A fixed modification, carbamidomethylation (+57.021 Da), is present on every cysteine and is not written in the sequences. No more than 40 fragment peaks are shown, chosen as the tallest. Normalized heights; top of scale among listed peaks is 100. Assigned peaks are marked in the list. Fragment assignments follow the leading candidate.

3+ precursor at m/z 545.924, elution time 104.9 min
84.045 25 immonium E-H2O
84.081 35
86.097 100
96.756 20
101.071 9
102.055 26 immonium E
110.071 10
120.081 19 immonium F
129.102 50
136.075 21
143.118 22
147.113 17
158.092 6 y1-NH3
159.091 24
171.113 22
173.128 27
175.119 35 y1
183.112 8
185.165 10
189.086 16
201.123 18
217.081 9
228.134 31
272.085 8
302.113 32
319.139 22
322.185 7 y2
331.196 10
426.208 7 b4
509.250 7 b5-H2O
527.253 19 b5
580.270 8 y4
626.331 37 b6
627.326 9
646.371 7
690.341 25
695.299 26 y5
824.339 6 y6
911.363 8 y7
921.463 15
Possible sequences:
  GRPDTVVSEDEEFR (almost certain, 99%)
Chemical formula: C68H106N20O27
Theoretical neutral mass: 1634.7536 Da
Share of listed intensity explained: 29%
Cleavages seen: 9 of 13
Measured neutral mass: 1634.750 Da

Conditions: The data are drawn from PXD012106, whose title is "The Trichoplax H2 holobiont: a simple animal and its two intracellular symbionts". This sample is of Trichoplax sp. H2 origin. Experimental condition: material: whole animals. Proteins were proteolysed with trypsin. These are HCD spectra acquired on Q Exactive.